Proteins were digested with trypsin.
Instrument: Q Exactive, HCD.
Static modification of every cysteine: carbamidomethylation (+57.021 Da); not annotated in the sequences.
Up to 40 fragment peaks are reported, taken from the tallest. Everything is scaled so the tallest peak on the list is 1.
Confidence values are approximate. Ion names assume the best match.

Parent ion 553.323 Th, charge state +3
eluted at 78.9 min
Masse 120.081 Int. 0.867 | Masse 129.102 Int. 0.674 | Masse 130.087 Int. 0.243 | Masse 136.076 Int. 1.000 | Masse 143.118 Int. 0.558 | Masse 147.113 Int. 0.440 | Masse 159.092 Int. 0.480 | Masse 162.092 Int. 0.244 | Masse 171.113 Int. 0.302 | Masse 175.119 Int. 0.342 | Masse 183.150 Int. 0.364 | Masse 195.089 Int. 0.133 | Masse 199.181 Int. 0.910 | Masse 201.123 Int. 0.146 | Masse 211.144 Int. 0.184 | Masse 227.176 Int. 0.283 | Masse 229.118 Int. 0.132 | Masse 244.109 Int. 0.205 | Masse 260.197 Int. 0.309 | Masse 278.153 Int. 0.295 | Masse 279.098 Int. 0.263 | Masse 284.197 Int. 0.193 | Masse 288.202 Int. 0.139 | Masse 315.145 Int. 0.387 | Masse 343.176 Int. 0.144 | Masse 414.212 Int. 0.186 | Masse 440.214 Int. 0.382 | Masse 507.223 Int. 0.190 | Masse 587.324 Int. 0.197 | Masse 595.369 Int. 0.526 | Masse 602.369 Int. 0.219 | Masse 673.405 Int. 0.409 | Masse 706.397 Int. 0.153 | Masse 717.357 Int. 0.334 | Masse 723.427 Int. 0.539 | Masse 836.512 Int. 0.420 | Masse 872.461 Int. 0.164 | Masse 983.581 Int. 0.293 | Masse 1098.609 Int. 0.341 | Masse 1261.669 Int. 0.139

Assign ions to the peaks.
mz,ion
175.119,y1
288.202,y2
595.369,y5
723.427,y6
836.512,y7
983.581,y8
1098.609,y9
1261.669,y10
227.176,b2
284.197,b3
706.397,y6-NH3
199.181,a2
143.118,int(LG-CO)
171.113,int(LG)
195.089,int(GH)
279.098,int(YD)
120.081,imm. F
136.076,imm. Y

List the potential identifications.
ILGLYDFLQGHIIR
Estimated probability: 90%
Other contenders: nothing close

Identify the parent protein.
Phospholipase C/D domain-containing protein (TDE_1263, Q73N92), residues 186 to 199.

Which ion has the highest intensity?
That peak, m/z 136.076, is imm. Y: the immonium ion of tyrosine.

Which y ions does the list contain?
y1, y2, y5, y6, y7, y8, y9 and y10.

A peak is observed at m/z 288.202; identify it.
That's y2 at m/z 288.202, in other words the last 2 residues (IR), charge 1+.